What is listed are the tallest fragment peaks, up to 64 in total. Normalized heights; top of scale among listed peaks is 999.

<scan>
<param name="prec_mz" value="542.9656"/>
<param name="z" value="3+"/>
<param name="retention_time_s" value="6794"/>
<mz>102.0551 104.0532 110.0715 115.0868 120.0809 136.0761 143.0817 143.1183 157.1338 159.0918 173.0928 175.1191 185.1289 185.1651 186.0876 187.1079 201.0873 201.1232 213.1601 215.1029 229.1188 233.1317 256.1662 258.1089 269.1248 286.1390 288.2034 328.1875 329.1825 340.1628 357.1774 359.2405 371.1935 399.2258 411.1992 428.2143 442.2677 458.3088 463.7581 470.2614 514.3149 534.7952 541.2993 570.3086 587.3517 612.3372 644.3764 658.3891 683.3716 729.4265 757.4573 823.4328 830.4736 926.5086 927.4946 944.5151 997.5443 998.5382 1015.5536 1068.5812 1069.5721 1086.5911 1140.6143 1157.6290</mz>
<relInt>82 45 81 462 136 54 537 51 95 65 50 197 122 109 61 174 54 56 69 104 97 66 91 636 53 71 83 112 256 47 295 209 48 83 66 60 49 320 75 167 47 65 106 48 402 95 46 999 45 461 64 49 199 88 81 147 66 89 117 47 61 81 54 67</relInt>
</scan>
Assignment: AADVLAAANTAAEVALR
Confidence in the match: likely
Runners-up: AADVIAAANTAAEVALR [long shot]
These differ only by I and L, which have the same mass.
Observed mass: 1625.875 Da
Peak identities, taking the likeliest candidate: 102.0551 imm E; 115.0868 a2; 143.0817 b2; 157.1338 int LA-CO; 173.0928 int TA; 175.1191 y1; 185.1289 int LA; 185.1651 int VL-CO; 186.0876 int AN; 187.1079 int DV-CO; 201.0873 int AE; 201.1232 int EV-CO; 213.1601 int VL; 215.1029 int DV; 229.1188 int EV; 256.1662 int LAA; 258.1089 b3; 286.1390 int ADV; 288.2034 y2; 328.1875 int DVL; 329.1825 a4; 357.1774 b4; 359.2405 y3; 371.1935 int AAEV; 399.2258 int ADVL; 442.2677 a5; 458.3088 y4; 463.7581 y9-H2O^2+; 470.2614 b5; 534.7952 y11-H2O^2+; 541.2993 b6; 570.3086 y12-H2O^2+; 587.3517 y5; 612.3372 b7; 658.3891 y6; 683.3716 b8; 729.4265 y7; 830.4736 y8; 926.5086 y9-H2O; 927.4946 y9-NH3; 944.5151 y9; 997.5443 y10-H2O; 1015.5536 y10; 1068.5812 y11-H2O; 1069.5721 y11-NH3; 1086.5911 y11; 1157.6290 y12

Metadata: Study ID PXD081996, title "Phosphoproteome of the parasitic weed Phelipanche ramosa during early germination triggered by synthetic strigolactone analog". Experimental condition: organism: Phelipanche ramosa; material: seeds. The enzyme used for digestion was trypsin. The spectra come from Orbitrap Exploris 240, and fragmentation was by HCD.